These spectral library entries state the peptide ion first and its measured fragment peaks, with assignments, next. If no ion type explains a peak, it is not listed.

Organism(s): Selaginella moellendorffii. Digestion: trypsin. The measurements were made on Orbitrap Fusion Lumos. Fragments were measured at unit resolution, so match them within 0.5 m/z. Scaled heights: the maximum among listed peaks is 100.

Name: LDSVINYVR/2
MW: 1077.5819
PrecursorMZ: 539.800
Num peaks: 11
229.3 3 b2
397.3 3 b4-H2O
510.3 5 b5-H2O
528.3 8 b5
530.6 100 precursor-H2O²⁺
551.5 8 y4
552.5 2 y4 isotope
664.5 13 y5
665.5 4 y5 isotope
850.6 24 y7
851.7 10 y7 isotope
Reliability: 99%